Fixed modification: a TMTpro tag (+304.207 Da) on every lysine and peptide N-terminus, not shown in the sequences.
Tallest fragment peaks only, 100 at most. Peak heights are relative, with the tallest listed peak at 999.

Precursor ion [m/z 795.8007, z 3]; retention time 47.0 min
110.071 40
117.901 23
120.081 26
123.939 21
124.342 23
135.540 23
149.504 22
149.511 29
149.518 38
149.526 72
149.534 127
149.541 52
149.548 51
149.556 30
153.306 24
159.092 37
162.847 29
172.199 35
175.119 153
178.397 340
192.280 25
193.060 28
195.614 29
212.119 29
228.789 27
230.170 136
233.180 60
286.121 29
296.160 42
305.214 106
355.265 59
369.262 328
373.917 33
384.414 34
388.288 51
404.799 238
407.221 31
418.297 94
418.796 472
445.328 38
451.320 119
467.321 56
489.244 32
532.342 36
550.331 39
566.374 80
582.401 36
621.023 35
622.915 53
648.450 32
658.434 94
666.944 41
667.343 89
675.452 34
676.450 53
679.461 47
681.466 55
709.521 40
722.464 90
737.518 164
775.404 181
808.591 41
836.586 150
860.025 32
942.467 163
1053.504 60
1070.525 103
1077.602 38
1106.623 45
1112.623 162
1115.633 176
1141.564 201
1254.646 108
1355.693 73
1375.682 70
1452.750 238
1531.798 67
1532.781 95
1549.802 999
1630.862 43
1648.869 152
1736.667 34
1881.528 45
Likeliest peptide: KVPPTIAQFQYTLDR [very high, 99%]
Formula: C98[13C]14H179N23[15N]4O29
Calculated monoisotopic mass: 2384.3713 Da
Precursor mass error: +3.8 ppm
Backbone bonds with an ion: 10 of 14
Observed mass: 2384.380 Da
Residues the ladder does not order: F9-Q10, Y11-D14
Assigned peaks: y1 175.119, y5 667.343, y7 942.467, y8 1070.525, y9 1141.564, y10 1254.646, y11 1355.693, y12 1452.750, y13 1549.802, y13^2 775.404, y14 1648.869, b1 737.518, b1^2 369.262, b2 836.586, b2^2 418.796, b3^2 467.321, b5^2 566.374, b6^2 622.915, b7^2 658.434, b8^2 722.464, b10^2 860.025, y8-17 1053.504, y13-18 1531.798, y13-17 1532.781, y14-18 1630.862, a1 709.521, a2 808.591, internal-PPT 296.160, imm F 120.081, intact tag 305.214

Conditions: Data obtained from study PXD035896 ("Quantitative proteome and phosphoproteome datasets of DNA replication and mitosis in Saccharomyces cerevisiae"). Species of origin: Saccharomyces cerevisiae. The study profiles proteome and phosphoproteome changes during S-phase progression and mitotic arrest in budding yeast. Triplicate cultures were synchronized in G1 with alpha factor and released into fresh medium (harvested at 30 and 40 min, early and late S-phase) or into nocodazole (harvested at 90 min, mitotic arrest). Samples were multiplexed with TMT isobaric tags. Sample conditions: strain: W303; material: cells; genotype: wild type; medium: YEPD (yeast extract, peptone, glucose); method: TMT isobaric labelling. Enzymatic digestion was performed using trypsin. Ions fragmented via HCD.